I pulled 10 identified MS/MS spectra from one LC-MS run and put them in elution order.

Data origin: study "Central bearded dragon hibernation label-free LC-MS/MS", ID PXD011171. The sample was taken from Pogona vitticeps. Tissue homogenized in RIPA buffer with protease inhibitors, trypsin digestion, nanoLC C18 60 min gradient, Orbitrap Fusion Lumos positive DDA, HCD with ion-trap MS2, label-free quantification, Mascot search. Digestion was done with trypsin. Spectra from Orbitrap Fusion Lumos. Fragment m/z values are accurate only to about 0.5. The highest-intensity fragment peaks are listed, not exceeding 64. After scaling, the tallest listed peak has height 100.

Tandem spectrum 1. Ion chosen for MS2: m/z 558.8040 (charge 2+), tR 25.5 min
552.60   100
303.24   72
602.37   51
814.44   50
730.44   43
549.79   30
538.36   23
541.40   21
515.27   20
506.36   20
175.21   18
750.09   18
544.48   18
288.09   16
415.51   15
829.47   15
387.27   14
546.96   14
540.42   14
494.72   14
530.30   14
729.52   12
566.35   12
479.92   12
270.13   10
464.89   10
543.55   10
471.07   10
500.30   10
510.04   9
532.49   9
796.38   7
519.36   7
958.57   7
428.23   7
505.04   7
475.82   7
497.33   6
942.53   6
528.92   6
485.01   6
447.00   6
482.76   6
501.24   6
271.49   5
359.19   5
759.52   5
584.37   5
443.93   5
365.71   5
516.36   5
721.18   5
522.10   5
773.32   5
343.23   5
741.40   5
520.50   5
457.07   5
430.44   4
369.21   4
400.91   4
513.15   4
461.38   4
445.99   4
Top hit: GTEVKSPDKR
Confidence: 0.99
Modified residues: none
Theoretical neutral mass: 1115.5935 Da
Precursor mass error: -0.0 ppm
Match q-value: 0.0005
Precursor neutral mass: 1115.593 Da
Interpreted peaks: 175.21 -> y1, 270.13 -> b3-H2O, 288.09 -> b3, 303.24 -> y2, 359.19 -> a4, 365.71 -> y6^2+, 369.21 -> b4-H2O, 387.27 -> b4, 415.51 -> y7^2+, 479.92 -> y8^2+, 515.27 -> y4 or b5, 530.30 -> y9^2+, 549.79 -> parent-H2O^2+, 602.37 -> y5, 730.44 -> y6, 796.38 -> b8-H2O, 814.44 -> b8, 829.47 -> y7, 942.53 -> b9, 958.57 -> y8

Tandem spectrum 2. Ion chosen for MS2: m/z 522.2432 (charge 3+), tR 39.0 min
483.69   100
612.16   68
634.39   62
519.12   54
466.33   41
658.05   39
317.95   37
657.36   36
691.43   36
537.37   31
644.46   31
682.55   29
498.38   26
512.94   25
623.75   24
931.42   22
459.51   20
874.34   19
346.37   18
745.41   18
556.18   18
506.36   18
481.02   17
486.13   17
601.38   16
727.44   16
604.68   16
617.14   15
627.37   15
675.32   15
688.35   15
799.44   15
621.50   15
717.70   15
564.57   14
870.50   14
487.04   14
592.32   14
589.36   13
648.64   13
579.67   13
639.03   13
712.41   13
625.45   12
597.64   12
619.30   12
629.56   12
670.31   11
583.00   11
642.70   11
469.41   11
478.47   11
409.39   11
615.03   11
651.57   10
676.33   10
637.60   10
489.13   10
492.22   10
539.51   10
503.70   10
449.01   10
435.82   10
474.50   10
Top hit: THTFNSGEGPAGYAR
Confidence: 0.99
Modified residues: none
Theoretical neutral mass: 1563.7066 Da
Precursor mass error: +0.7 ppm
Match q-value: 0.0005
Precursor neutral mass: 1563.708 Da
Interpreted peaks: 317.95 -> y6^2+, 346.37 -> y7^2+, 409.39 -> y3, 466.33 -> y4, 537.37 -> y5, 601.38 -> b5, 634.39 -> y6, 688.35 -> b6, 691.43 -> y7, 745.41 -> b7, 874.34 -> b8, 931.42 -> b9

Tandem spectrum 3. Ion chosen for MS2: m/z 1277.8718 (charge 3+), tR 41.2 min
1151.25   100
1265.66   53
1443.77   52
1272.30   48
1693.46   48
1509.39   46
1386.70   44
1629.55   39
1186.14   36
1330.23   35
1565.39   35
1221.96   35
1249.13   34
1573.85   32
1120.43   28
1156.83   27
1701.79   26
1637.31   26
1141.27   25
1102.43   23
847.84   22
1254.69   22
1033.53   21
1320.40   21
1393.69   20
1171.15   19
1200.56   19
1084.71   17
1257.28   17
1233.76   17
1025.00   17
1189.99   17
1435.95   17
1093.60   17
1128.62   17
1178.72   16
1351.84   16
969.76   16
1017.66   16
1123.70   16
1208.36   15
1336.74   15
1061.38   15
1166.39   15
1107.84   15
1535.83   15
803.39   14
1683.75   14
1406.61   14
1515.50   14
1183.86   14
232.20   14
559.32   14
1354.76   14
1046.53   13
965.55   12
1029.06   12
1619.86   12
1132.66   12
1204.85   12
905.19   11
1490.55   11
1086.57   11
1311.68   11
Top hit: AC[+57.0215]AQQQQMDLESAAPHQEDTGESAKSTEARPDDDD
Confidence: 0.99
Modified residues: carbamidomethylation on C2
Theoretical neutral mass: 3830.5868 Da
Precursor mass error: +1.8 ppm
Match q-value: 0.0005
Precursor neutral mass: 3830.594 Da
Interpreted peaks: 232.20 -> b2, 559.32 -> b5, 803.39 -> y7, 905.19 -> y17^2+, 969.76 -> y18^2+, 1033.53 -> y19^2+ or y9, 1061.38 -> b9, 1102.43 -> y10-H2O or y20^2+, 1120.43 -> y10 or b20^2+, 1186.14 -> y22^2+, 1221.96 -> y23^2+, 1233.76 -> b34^3+, 1257.28 -> b23^2+, 1406.61 -> y13, 1443.77 -> y27^2+, 1509.39 -> y28^2+, 1515.50 -> b14-NH3 or b28^2+, 1619.86 -> b30-H2O^2+, 1629.55 -> b15, 1637.31 -> y30^2+, 1693.46 -> y16

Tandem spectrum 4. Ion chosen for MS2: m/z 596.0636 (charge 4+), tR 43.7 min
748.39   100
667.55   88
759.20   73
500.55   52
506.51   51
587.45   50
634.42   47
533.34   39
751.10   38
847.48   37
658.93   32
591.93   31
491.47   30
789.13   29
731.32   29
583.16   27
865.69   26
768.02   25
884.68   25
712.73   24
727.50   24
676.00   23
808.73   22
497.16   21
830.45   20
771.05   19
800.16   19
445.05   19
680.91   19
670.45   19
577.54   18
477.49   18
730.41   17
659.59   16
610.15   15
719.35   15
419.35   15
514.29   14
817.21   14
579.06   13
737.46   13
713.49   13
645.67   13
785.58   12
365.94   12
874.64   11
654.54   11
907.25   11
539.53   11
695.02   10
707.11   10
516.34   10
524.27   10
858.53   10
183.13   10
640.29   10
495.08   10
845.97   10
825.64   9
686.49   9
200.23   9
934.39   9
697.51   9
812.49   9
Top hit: QVEEKPQRIQNPSVNTNMLR
Confidence: 0.90
Modified residues: none
Theoretical neutral mass: 2380.2281 Da
Precursor mass error: -1.2 ppm
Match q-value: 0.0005
Precursor neutral mass: 2380.225 Da
Interpreted peaks: 200.23 -> a2, 419.35 -> y3, 516.34 -> y4-NH3 or y9^2+, 533.34 -> y4, 591.93 -> parent-H2O^4+, 634.42 -> y5, 676.00 -> b11^2+ or y17^3+, 748.39 -> y6, 768.02 -> b13^2+, 830.45 -> y7-NH3, 847.48 -> y7, 874.64 -> b15^2+, 884.68 -> y15^2+, 934.39 -> y8

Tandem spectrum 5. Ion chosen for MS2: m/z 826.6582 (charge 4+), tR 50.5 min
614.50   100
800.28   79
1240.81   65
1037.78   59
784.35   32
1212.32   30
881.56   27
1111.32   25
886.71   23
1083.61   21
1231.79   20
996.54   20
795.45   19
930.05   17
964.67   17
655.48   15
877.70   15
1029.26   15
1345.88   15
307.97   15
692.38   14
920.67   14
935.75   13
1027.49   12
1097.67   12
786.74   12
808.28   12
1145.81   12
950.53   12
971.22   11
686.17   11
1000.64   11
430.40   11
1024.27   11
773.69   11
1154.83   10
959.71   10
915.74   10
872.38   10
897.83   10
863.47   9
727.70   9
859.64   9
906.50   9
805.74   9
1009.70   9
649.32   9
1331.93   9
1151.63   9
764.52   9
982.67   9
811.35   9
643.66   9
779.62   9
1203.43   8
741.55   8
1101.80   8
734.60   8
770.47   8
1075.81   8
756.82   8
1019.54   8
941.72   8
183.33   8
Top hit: SSDHPEPLHTSRINSISSQFSDGPIPSPSAR
Confidence: 0.99
Modified residues: none
Theoretical neutral mass: 3302.5916 Da
Precursor mass error: +3.7 ppm
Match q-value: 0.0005
Precursor neutral mass: 3302.604 Da
Interpreted peaks: 307.97 -> y6^2+, 430.40 -> y4, 614.50 -> y6, 692.38 -> b19^3+, 727.70 -> y7, 786.74 -> b14^2+, 863.47 -> b8, 877.70 -> b16-H2O^2+, 881.56 -> y9, 886.71 -> b16^2+, 897.83 -> b25^3+, 930.05 -> b17^2+ or b26^3+, 964.67 -> b18-H2O^2+, 996.54 -> y10, 1000.64 -> b9, 1037.78 -> b19^2+, 1083.61 -> y11, 1111.32 -> b20^2+, 1145.81 -> b21-H2O^2+, 1154.83 -> b21^2+, 1212.32 -> b22^2+, 1231.79 -> b23-H2O^2+, 1240.81 -> b23^2+, 1345.88 -> b25^2+

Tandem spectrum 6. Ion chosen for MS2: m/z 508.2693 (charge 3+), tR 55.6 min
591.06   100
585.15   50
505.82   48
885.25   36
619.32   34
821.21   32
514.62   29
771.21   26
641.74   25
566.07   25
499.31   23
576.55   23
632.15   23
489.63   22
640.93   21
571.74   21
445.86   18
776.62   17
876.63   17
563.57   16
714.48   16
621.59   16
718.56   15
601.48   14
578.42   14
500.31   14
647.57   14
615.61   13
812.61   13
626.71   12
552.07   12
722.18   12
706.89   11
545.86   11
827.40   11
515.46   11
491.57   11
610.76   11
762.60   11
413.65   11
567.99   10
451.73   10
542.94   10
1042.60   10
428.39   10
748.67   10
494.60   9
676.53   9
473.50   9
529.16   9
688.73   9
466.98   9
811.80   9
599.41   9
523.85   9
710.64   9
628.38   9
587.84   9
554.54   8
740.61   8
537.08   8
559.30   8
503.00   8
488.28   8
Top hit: IEYAVAEGAKNVMK
Confidence: 0.99
Modified residues: none
Theoretical neutral mass: 1521.7861 Da
Precursor mass error: -0.0 ppm
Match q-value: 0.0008
Precursor neutral mass: 1521.786 Da
Interpreted peaks: 491.57 -> y4, 576.55 -> b5, 619.32 -> y5, 640.93 -> y12^2+, 647.57 -> b6, 776.62 -> b7, 876.63 -> y8

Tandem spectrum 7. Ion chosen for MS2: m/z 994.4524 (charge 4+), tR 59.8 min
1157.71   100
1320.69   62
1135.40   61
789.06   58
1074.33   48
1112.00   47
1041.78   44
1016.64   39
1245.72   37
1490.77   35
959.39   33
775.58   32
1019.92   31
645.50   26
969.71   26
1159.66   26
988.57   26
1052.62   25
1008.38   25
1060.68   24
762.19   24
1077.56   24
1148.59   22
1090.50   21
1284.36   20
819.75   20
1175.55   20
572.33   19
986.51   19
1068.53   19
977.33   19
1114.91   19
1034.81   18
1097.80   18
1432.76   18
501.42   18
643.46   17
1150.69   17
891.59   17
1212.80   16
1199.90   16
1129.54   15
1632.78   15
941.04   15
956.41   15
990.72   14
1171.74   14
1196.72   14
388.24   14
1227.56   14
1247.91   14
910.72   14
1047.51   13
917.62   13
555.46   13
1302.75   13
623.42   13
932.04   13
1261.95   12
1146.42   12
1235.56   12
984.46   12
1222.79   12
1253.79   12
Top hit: SLPNRYWVPEGGFEPQEELGGEEEPAGEMDPEMLR
Confidence: 0.90
Modified residues: none
Theoretical neutral mass: 3973.7775 Da
Precursor mass error: +0.8 ppm
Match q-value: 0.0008
Precursor neutral mass: 3973.780 Da
Interpreted peaks: 623.42 -> y11^2+, 645.50 -> y5, 891.59 -> y7, 917.62 -> b7, 1016.64 -> b8, 1077.56 -> y9, 1148.59 -> y10, 1245.72 -> y11, 1632.78 -> y14

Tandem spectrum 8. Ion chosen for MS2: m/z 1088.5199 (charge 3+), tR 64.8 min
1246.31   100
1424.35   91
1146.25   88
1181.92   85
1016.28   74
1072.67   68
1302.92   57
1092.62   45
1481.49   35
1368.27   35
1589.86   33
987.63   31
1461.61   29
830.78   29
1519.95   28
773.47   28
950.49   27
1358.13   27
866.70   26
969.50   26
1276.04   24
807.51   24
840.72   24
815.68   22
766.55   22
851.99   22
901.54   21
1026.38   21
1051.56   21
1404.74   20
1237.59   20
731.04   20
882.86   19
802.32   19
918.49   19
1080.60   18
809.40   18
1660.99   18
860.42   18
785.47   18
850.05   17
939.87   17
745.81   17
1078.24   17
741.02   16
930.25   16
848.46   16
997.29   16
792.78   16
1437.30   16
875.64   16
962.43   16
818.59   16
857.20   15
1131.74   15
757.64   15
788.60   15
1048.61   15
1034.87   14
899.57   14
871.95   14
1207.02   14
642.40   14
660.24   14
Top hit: SSQIDELEAFLGGGGAAAAGGPSKPRGGGDYEEL
Confidence: 0.99
Modified residues: none
Theoretical neutral mass: 3262.5378 Da
Precursor mass error: +0.0 ppm
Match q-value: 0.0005
Precursor neutral mass: 3262.538 Da
Interpreted peaks: 642.40 -> b6-H2O, 660.24 -> b6, 773.47 -> b7, 866.70 -> y18^2+, 987.63 -> y22^2+, 1016.28 -> y23^2+, 1072.67 -> y24^2+, 1092.62 -> y10, 1146.25 -> y25^2+, 1181.92 -> y26^2+, 1246.31 -> y27^2+, 1302.92 -> y28^2+, 1404.74 -> y13 or b14, 1481.49 -> y31^2+, 1589.86 -> y16, 1660.99 -> y17

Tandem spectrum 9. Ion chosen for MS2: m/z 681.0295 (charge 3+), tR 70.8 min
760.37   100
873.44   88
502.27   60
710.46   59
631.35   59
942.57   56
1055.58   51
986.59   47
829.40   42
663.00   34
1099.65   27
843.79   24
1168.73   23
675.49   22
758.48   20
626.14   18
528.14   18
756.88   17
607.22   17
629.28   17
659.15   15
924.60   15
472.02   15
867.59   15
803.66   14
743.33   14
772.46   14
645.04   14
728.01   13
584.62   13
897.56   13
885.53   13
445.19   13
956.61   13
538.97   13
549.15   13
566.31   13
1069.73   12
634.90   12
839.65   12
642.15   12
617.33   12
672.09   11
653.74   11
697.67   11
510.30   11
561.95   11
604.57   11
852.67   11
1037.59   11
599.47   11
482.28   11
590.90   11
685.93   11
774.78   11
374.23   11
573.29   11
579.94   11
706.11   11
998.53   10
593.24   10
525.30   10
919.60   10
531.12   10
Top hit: VAMGAAQEALLLLEEGAAQR
Confidence: 0.99
Modified residues: none
Theoretical neutral mass: 2040.0674 Da
Precursor mass error: -0.3 ppm
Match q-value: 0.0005
Precursor neutral mass: 2040.067 Da
Interpreted peaks: 374.23 -> y3, 445.19 -> y4, 472.02 -> b10^2+, 502.27 -> y5, 607.22 -> y11^2+, 629.28 -> b7, 631.35 -> y6, 706.11 -> b14^2+, 743.33 -> y7-NH3, 760.37 -> y7, 829.40 -> b9, 873.44 -> y8, 942.57 -> b10, 986.59 -> y9, 1037.59 -> b11-H2O, 1055.58 -> b11, 1099.65 -> y10, 1168.73 -> b12

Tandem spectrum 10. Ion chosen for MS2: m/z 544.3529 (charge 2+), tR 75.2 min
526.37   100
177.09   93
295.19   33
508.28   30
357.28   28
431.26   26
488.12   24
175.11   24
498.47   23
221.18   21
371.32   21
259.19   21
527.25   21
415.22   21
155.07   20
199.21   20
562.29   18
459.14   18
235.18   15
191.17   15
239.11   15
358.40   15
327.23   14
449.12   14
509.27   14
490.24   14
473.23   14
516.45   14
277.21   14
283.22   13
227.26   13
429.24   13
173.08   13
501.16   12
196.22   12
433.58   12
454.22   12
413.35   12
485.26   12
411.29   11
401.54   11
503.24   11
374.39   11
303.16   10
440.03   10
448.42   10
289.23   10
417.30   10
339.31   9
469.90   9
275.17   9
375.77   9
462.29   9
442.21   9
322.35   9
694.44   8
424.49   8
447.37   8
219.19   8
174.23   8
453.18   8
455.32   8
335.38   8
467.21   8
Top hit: FLPSLVKKR
Confidence: 0.90
Modified residues: none
Theoretical neutral mass: 1086.6913 Da
Precursor mass error: -0.1 ppm
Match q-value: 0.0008
Precursor neutral mass: 1086.691 Da
Interpreted peaks: 175.11 -> y1, 303.16 -> y2, 431.26 -> y3